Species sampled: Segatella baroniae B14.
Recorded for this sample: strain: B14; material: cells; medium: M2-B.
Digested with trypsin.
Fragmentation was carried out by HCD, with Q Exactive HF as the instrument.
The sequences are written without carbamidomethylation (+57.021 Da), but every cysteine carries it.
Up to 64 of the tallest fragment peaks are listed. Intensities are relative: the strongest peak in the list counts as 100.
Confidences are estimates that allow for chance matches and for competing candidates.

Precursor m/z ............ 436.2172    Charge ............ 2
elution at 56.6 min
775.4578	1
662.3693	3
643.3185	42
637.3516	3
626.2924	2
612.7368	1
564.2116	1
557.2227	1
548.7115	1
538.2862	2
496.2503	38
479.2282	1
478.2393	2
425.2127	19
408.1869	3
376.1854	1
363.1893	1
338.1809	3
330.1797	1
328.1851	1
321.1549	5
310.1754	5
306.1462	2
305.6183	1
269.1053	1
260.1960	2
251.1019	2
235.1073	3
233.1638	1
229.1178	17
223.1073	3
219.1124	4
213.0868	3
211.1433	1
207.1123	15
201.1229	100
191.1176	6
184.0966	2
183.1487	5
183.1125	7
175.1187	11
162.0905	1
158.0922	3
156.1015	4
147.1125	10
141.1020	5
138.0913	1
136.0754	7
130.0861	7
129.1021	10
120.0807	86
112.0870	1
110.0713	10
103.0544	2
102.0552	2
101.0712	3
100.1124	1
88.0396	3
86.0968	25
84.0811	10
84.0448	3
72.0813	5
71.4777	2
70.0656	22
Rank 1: DLFASYR, 99%
Chemical formula: C40H58N10O12
Precursor error: -4.3 ppm
Backbone bonds with an ion: 5 of 6
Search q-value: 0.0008
From protein: Outer membrane protein beta-barrel domain-containing protein (PBR_0800, D8E0H5)
Residues: 710-716
Organism: Segatella baroniae
Ions assigned:
175.1187  y1
338.1809  y2
425.2127  y3
496.2503  y4
643.3185  y5
229.1178  b2
376.1854  b3
158.0922  y1-NH3
321.1549  y2-NH3
408.1869  y3-NH3
478.2393  y4-H2O
479.2282  y4-NH3
626.2924  y5-NH3
88.0396  a1
201.1229  a2
191.1176  internal FA-CO
219.1124  internal FA
223.1073  internal SY-CO
251.1019  internal SY
306.1462  internal FAS
86.0968  L/I immonium
112.0870  R-NH3 immonium
120.0807  F immonium
136.0754  Y immonium